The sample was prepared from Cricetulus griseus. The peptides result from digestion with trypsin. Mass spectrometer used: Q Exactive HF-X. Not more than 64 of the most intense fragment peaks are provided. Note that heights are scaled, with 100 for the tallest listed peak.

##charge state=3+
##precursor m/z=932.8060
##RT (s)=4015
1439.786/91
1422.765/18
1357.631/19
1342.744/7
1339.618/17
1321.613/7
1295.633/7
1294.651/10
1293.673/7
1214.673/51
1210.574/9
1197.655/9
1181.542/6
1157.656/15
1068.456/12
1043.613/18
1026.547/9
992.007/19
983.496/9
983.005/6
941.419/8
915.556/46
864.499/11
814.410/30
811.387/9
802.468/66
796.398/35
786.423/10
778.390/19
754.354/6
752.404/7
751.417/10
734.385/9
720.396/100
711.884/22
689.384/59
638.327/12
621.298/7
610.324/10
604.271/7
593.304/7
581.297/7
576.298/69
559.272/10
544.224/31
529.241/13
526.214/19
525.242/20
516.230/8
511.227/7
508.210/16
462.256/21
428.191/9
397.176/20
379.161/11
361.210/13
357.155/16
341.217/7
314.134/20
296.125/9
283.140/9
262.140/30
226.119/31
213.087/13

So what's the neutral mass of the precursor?
2795.396 Da, calculated as (m/z − 1.00728) × 3.

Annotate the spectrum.
- 262.140: y2 +DK
- 361.210: y3 +V
- 462.256: y4 +T
- 576.298: y5 +N
- 689.384: y6 +I
- 802.468: y7 +L
- 915.556: y8 +L
- 1043.613: y9 +Q
- 1157.656: y10 +N
- 1214.673: y11 +G
- 1342.744: y12 +Q
- 1439.786: y13 +P
- 720.396: y13^2
- 992.007: y18^2
- 604.271: b6
- 814.410: b8 +PL
- 1357.631: b13
- 559.272: y5-17
- 1197.655: y11-17
- 1422.765: y13-17
- 711.884: y13-17^2
- 983.005: y18-18^2
- 983.496: y18-17^2
- 357.155: b3-18
- 428.191: b4-18
- 529.241: b5-18
- 796.398: b8-18
- 1210.574: b12-18
- 1339.618: b13-18
- 213.087: internal PN[Deamidated]
- 226.119: internal PQ
- 283.140: internal PQG
- 296.125: internal PN[Deamidated]T-18
- 314.134: internal PN[Deamidated]T
- 341.217: internal LIN
- 525.242: internal PQGNQ
- 544.224: internal PN[Deamidated]TTE
- 638.327: internal PQGNQL

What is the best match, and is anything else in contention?
WSTATGPLPN[Deamidated]TTEPQGNQLLINTVDK
P(correct): 90%
Runners-up: -

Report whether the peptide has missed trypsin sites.
No.

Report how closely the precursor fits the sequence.
Against the calculated m/z of 932.8065, the error is -0.6 ppm.